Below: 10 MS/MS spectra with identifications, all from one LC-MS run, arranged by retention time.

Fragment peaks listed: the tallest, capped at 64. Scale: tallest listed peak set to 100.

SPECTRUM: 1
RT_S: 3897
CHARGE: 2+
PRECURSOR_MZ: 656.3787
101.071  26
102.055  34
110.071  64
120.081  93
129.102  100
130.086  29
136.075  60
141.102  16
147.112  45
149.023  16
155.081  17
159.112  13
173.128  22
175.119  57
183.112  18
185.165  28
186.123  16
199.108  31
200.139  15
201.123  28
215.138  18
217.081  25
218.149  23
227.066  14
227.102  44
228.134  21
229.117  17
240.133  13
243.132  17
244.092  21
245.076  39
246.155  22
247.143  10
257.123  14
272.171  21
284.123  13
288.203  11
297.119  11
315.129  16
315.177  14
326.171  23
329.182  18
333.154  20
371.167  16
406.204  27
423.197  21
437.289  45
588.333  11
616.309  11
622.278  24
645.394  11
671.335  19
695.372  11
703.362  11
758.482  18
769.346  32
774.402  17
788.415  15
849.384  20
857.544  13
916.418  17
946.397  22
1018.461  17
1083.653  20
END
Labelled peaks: 147.112: y1, 645.394: y5, 758.482: y6, 857.544: y7, 1083.653: y9, 229.117: b2, 326.171: b3, 129.102: y1-H2O, 130.086: y1-NH3, 201.123: a2, 101.071: imm(Q), 102.055: imm(E)
Leading candidate: IDPEVLEIQKK
Conf.: 90%
Alternative assignments: none found
Protein: NADH dehydrogenase [ubiquinone] 1 beta subcomplex subunit 6 (G4VSL8)
Organism: Schistosoma mansoni
Stretches of unproven order: I1-D2, E7-K10

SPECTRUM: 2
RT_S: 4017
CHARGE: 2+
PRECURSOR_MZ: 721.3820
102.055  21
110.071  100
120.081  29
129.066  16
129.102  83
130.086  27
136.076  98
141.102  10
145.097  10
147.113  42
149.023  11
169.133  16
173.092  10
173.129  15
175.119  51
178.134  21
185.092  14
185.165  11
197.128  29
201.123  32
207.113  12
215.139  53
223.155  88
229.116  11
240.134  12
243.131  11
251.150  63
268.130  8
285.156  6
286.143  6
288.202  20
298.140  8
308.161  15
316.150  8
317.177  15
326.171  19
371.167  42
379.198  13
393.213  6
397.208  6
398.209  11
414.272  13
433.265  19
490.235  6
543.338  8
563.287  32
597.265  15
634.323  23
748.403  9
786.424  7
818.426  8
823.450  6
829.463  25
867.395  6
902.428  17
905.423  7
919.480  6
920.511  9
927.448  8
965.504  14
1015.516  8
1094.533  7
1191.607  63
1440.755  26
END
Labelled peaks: 175.119: y1, 288.202: y2, 965.504: y8, 1094.533: y9, 1191.607: y10, 251.150: b2, 634.323: b11 2+, 393.213: y7-NH3 2+, 223.155: a2, 102.055: imm(E), 110.071: imm(H), 136.076: imm(Y)
Leading candidate: HLPEYSNAEIIR
Conf.: 90%
Alternative assignments: none found
Protein: UPF0160 protein MYG1, mitochondrial (A0A5K4EZL1)
Organism: Schistosoma mansoni
Stretches of unproven order: H1-L2, Y5-I10

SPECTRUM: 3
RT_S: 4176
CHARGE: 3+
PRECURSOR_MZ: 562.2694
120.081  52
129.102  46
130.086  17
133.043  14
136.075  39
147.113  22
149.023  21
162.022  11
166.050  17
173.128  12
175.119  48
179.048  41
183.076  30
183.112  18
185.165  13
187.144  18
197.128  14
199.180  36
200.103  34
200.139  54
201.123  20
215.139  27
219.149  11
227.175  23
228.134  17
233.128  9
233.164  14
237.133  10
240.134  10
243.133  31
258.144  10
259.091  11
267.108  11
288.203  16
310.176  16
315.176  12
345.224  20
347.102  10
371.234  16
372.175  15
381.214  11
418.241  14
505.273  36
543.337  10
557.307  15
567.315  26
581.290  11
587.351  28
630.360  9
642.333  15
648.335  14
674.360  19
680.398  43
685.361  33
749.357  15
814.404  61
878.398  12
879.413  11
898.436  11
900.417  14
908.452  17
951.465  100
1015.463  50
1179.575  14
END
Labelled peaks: 175.119: y1, 288.203: y2, 345.224: y3, 749.357: y6, 878.398: y7, 1015.463: y8, 200.103: b2, 557.307: y5-CH4SO, 685.361: y6-CH4SO, 814.404: y7-CH4SO, 951.465: y8-CH4SO, 1179.575: y10-CH4SO, 183.076: b2-NH3
Leading candidate: AQLEEVHEQM[+15.9949]EGLR
Conf.: 99%
Alternative assignments: none found
Stretches of unproven order: A1-Q2, L3-V6, Q9-E11

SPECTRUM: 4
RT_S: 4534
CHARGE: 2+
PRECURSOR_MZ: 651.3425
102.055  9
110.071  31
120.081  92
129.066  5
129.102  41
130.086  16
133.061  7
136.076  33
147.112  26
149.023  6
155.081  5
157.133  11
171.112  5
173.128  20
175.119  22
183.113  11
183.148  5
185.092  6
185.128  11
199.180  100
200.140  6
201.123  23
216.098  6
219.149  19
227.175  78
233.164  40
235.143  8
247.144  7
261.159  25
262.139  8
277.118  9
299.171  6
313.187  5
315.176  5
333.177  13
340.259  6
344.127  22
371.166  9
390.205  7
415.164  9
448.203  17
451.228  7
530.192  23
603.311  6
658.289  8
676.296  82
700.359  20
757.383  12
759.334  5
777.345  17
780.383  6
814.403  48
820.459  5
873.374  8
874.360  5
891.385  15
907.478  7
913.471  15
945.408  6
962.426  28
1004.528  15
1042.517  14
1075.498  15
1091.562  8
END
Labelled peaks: 147.112: y1, 262.139: y2, 333.177: y3, 448.203: y4, 676.296: y6, 777.345: y7, 891.385: y8, 962.426: y9, 1075.498: y10, 227.175: b2, 340.259: b3, 129.102: y1-H2O, 130.086: y1-NH3, 658.289: y6-H2O, 759.334: y7-H2O, 873.374: y8-H2O, 874.360: y8-NH3, 199.180: a2, 299.171: int(IAN), 344.127: int(PMD), 415.164: int(PMDA), 530.192: int(PMDAD)
Leading candidate: ILIANTPMDADK
Conf.: 99%
Alternative assignments: none found
Protein: T-complex protein 1 subunit beta (G4VQK1)
Organism: Schistosoma mansoni
Stretches of unproven order: P7-M8

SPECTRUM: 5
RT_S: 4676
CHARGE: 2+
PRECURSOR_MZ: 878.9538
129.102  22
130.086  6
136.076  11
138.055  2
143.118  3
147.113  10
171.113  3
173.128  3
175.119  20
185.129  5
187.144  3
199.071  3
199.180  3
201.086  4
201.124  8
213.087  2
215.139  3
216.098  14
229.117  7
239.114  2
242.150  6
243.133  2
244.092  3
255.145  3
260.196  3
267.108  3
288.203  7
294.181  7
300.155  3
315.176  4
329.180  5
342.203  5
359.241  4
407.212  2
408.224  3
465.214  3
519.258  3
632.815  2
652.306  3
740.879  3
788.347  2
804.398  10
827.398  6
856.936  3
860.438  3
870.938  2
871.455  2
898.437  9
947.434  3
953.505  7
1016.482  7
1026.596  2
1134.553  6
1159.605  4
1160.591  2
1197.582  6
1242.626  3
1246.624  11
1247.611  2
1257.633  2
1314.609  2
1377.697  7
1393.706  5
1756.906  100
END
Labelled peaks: 175.119: y1, 804.398: y7, 1016.482: y9, 171.113: b2, 242.150: b3, 953.505: b9, 255.145: y2-NH3, 143.118: a2, 1756.906: p
Leading candidate: GIAELTRPDGTITC[+57.0215]PR
Conf.: 90%
Alternative assignments: none found
Protein: Putative erythroblast macrophage protein emp (A0A3Q0KC39)
Organism: Schistosoma mansoni
Stretches of unproven order: G1-I2, E4-R7, P8-D9, G10-P15

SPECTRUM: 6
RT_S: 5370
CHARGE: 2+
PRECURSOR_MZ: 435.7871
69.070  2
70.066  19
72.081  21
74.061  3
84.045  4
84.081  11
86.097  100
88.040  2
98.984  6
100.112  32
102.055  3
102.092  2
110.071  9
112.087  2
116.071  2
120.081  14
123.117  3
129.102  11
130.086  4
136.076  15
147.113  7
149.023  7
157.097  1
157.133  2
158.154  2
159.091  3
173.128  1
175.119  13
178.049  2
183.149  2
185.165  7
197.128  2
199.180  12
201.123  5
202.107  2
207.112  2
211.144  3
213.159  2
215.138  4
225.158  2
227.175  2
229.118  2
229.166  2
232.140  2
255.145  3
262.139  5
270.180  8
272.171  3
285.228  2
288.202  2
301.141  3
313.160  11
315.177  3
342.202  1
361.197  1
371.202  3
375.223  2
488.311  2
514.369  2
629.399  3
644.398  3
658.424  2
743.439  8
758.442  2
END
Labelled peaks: 147.113: y1, 262.139: y2, 375.223: y3, 488.311: y4, 644.398: y6, 227.175: b2, 129.102: y1-H2O, 130.086: y1-NH3, 199.180: a2, 270.180: int(LGV), 342.202: int(LID), 72.081: imm(V), 84.081: imm(K-NH3), 86.097: imm(L/I), 88.040: imm(D)
Leading candidate: LLGVLIDK
Conf.: 95%
Alternative assignments: none found
Stretches of unproven order: G3-V4

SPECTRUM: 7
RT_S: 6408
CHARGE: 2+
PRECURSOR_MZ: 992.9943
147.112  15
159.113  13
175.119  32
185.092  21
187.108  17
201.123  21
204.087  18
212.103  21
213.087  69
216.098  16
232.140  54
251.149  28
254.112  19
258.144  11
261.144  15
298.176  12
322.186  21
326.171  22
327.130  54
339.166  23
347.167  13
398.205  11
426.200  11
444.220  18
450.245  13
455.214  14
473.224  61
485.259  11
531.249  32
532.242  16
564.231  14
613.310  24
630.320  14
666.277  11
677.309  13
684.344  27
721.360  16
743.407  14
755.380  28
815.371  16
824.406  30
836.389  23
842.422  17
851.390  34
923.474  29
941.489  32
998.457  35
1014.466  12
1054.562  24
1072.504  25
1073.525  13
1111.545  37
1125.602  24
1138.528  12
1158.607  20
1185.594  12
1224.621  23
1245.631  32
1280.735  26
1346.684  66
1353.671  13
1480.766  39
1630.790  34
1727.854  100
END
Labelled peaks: 261.144: y2, 473.224: y4, 251.149: b2, 322.186: b3, 450.245: b4, 613.310: b5, 684.344: b6, 755.380: b7, 842.422: b8, 941.489: b9, 1054.562: b10, 1125.602: b11, 455.214: y4-H2O, 1353.671: y14-H2O, 824.406: b8-H2O, 923.474: b9-H2O, 258.144: int(ASV), 326.171: int(PDI), 327.130: int(NPD)
Leading candidate: IHAQYAASVLAGQSNPDIE isolated at M+1
Conf.: 90%
Alternative assignments: none found
Stretches of unproven order: I1-H2, G12-N15, P16-D17, I18-E19

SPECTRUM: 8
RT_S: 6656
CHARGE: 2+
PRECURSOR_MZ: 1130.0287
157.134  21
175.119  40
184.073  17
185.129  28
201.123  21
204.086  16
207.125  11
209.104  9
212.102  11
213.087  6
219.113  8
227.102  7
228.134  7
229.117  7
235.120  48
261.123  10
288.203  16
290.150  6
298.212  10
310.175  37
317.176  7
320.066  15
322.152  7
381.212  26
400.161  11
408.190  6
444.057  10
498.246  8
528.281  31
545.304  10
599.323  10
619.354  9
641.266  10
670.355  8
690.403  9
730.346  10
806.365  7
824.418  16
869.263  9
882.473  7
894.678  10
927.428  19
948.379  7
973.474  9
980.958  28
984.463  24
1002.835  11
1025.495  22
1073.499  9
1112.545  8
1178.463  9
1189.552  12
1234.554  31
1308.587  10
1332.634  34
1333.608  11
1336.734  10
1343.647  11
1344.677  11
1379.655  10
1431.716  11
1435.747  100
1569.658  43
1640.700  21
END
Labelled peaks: 310.175: y2, 381.212: y3, 528.281: y4, 599.323: y5, 670.355: y6, 927.428: y8, 984.463: y9, 1234.554: y11, 1569.658: y14, 1640.700: y15, 185.129: b2, 298.212: b3, 619.354: b6, 1025.495: b10, 1332.634: b13, 157.134: a2, 290.150: int(AAF), 322.152: int(SPH), 400.161: int(PC[+57.0215]AA), 641.266: int(PHAGYD)
Leading candidate: AIISPHAGYDYSGPC[+57.0215]AAFAYK
Conf.: 99%
Alternative assignments: none found
Protein: Protein MEMO1 (A0A3Q0KTB5)
Organism: Schistosoma mansoni
Stretches of unproven order: A1-I2, S4-H6, G8-D10, Y11-S12, P14-C15, Y20-K21

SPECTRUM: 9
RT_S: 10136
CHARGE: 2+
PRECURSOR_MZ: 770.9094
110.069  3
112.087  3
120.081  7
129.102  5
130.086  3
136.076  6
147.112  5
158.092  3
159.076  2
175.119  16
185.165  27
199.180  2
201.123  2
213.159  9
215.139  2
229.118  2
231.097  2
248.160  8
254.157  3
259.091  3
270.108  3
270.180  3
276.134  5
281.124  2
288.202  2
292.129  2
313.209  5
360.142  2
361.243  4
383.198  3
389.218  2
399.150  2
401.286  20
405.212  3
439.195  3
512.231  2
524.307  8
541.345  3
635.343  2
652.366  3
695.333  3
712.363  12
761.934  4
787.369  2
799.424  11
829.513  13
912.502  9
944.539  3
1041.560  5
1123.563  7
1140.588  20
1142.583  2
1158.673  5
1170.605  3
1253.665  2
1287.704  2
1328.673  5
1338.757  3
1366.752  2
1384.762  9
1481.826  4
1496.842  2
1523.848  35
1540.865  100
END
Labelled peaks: 147.112: y1, 248.160: y2, 361.243: y3, 524.307: y4, 652.366: y5, 1041.560: y8, 1170.605: y9, 1328.673: y11, 213.159: b2, 270.180: b3, 129.102: y1-H2O, 130.086: y1-NH3, 635.343: y5-NH3, 185.165: a2, 360.142: int(TEE), 389.218: int(LFQ), 405.212: int(QYL), 439.195: int(FQY), 120.081: imm(F), 136.076: imm(Y)
Leading candidate: VLGTEELFQYLTK
Conf.: 90%
Alternative assignments: none found
Protein: non-specific serine/threonine protein kinase (G4VR11)
Organism: Schistosoma mansoni
Stretches of unproven order: V1-L2, E6-F8
Likely co-fragmented peptide: RPETLDSLLDLLR (2+, m/z 770.94): 175.119: y1, 288.202: y2, 401.286: y3, 712.363: b6, 829.513: y7, 944.539: y8, 1140.588: b10, 1158.673: y10, 1253.665: b11, 1366.752: b12, 1384.762: y12

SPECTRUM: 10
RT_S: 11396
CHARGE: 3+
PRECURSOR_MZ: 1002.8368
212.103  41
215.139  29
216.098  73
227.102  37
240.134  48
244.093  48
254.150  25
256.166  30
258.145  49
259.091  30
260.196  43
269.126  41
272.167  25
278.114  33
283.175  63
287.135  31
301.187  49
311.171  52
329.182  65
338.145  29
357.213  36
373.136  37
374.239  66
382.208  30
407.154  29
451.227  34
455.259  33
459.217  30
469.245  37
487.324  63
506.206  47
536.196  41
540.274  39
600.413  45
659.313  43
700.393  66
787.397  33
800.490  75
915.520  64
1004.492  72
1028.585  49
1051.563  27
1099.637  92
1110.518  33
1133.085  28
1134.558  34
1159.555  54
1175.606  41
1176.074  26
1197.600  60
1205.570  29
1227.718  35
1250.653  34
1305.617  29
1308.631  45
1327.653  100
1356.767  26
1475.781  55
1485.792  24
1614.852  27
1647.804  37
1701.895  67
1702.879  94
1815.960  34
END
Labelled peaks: 260.196: y2, 374.239: y3, 487.324: y4, 600.413: y5, 800.490: y7, 915.520: y8, 1028.585: y9, 1099.637: y10, 1227.718: y11, 1356.767: y12, 1485.792: y13, 1614.852: y14, 1701.895: y15, 1175.606: y20 2+, 216.098: b3, 329.182: b4, 1305.617: b13, 357.213: y3-NH3, 311.171: b4-H2O, 382.208: b5-H2O, 469.245: b6-H2O, 540.274: b7-H2O, 1308.631: b25-NH3 2+, 301.187: a4, 240.134: int(GSI-H2O), 258.145: int(GSI), 373.136: int(NEE), 407.154: int(YNE), 536.196: int(YNEE)
Leading candidate: AGSIASAVYNEEISEEEKALDAEILNLK
Conf.: 90%
Alternative assignments: none found
Protein: Putative guanine nucleotide-binding protein beta 1, 4 (G protein beta1, 4) (G4VTR5)
Organism: Schistosoma mansoni
Stretches of unproven order: A1-S3, A5-V8, Y9-I13, A22-E23, L27-K28

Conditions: The sample was prepared from Schistosoma mansoni. The study maps the proteins of the esophagus and gut of adult Schistosoma mansoni to find vaccine candidates targeted by protective immunity. Dissected esophageal fragments and male heads were compared by shotgun proteomics with the posterior third of the male body, used as a reference proteome for relative quantification. The sample: material: male head; time: adult, 45 days after mouse infection; sex: male. Cleavage enzyme: trypsin.